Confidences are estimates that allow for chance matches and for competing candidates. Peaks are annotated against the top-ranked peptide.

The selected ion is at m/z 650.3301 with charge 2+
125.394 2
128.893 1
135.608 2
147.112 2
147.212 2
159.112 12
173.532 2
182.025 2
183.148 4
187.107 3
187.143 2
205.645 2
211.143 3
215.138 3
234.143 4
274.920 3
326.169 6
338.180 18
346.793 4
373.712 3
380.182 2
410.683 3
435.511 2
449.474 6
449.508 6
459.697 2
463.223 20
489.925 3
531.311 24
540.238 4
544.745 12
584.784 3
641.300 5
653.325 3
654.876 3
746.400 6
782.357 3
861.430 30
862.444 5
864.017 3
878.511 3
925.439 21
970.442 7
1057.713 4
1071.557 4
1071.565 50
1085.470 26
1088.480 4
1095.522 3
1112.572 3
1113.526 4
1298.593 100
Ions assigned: 147.112 y1+ | 234.143 y2+ | 326.169 int(PLD) | 373.712 y7++ | 531.311 y5+ | 584.784 y11-NH3++ | 641.300 b7+ | 746.400 y7+ | 861.430 y8+ | 1071.565 y10+
ID: GGNPLDSQPSISK
Posterior probability: 99%
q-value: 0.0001

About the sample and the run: Material from Arabidopsis thaliana was analysed. Digestion of the proteins employed trypsin. Instrument used: Q Exactive. Charge deconvolution was applied to those fragments whose charge was readable.